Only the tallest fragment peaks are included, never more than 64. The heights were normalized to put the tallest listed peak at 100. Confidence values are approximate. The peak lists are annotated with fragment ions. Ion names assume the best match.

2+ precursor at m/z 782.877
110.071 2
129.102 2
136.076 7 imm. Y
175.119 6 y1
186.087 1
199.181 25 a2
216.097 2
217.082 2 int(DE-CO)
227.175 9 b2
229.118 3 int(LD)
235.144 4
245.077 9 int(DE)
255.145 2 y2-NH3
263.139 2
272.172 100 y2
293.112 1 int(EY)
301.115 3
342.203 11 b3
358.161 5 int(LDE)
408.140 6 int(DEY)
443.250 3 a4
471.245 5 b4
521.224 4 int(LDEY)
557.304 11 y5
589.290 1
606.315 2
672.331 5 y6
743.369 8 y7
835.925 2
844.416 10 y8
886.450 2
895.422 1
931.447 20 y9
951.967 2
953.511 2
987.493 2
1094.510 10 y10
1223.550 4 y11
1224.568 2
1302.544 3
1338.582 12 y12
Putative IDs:
1. LLDEYSTADGLDPR: 0.99
Modified residues: none
Chemical formula: C67H105N17O26
Calculated monoisotopic mass: 1563.7417 Da
Explained intensity: 89%
Bond coverage: 10 of 13
Protein: Cobaltochelatase CobN subunit (Pden_2532, A1B525)
Position in protein: 580-593
Species: Paracoccus denitrificans
Order not fixed by the main ion series: G10-D12

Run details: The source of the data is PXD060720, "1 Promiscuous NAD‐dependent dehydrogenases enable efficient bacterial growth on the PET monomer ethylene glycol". Species of origin: Paracoccus denitrificans SD1. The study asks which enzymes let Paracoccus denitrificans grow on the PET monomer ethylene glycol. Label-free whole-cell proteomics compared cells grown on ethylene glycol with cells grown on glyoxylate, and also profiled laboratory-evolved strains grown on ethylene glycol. Experimental condition: material: cells. Peptides were generated by digestion with trypsin. MS/MS on Orbitrap Exploris 480, fragmentation by HCD.